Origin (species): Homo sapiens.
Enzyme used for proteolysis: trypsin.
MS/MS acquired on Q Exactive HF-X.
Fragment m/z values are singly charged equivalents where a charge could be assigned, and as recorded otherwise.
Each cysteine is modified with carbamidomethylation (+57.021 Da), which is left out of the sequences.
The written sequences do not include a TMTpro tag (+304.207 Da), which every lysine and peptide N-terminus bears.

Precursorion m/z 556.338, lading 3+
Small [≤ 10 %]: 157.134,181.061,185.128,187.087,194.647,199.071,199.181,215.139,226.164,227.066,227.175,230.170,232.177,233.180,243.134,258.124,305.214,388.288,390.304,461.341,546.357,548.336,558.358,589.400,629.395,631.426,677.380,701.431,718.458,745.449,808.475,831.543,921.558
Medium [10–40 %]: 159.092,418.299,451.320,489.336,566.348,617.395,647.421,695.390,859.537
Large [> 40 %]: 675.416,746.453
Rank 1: LAWALIEDK, probability 0.99
Mods: only the fixed ones | Chemical formula: C66[13C]14H129N13[15N]4O20 | Monoisotopic mass: 1665.9951 Da | From protein: Titin (TTN, Q8WZ42) | Position in protein: 29024-29032 | Species: Homo sapiens | Observed mass: 1665.992 Da | Order not fixed by the main ion series: none
Fragment assignments:
* 157.134 = internal-AL-CO
* 159.092 = imm. W
* 185.128 = internal-AL
* 199.181 = internal-LI-CO
* 215.139 = internal-IE-CO
* 226.164 = y1++
* 227.175 = internal-LI
* 243.134 = internal-IE
* 258.124 = internal-AW
* 305.214 = whole tag
* 390.304 = a1+
* 418.299 = b1+
* 451.320 = y1+
* 461.341 = a2+
* 489.336 = b2+
* 548.336 = y2-H2O+
* 566.348 = y2+
* 647.421 = a3+
* 675.416 = b3+
* 677.380 = y3-H2O+
* 695.390 = y3+
* 718.458 = a4+
* 746.453 = b4+
* 808.475 = y4+
* 831.543 = a5+
* 859.537 = b5+
* 921.558 = y5+